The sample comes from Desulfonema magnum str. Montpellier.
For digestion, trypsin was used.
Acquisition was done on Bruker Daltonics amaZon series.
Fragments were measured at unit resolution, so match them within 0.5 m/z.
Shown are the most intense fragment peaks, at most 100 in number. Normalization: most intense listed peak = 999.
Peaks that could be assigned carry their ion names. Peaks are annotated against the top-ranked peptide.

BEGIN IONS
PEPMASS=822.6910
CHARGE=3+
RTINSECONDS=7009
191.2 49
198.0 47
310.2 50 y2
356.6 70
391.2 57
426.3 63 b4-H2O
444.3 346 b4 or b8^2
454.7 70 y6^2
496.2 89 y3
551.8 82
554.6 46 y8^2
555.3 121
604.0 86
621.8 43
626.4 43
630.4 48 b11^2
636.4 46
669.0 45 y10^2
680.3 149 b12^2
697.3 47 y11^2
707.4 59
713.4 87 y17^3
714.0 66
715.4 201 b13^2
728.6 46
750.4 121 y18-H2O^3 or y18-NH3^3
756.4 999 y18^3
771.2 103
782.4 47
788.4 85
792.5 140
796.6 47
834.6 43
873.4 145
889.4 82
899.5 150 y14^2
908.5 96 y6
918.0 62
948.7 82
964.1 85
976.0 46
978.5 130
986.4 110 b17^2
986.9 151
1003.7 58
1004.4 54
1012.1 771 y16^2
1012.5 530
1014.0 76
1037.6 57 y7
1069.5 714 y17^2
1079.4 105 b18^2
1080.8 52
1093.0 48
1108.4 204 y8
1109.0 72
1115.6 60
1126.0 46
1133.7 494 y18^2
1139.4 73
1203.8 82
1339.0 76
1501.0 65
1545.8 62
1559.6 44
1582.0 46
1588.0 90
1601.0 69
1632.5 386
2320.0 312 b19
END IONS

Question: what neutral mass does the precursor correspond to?
The m/z less the proton mass (1.00728), all multiplied by 3, is 2465.051 Da.

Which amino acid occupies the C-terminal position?
Lysine, K.

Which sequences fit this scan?
- SIKDPQAFWGEVAEDC[+57.0215]HWYK - 0.99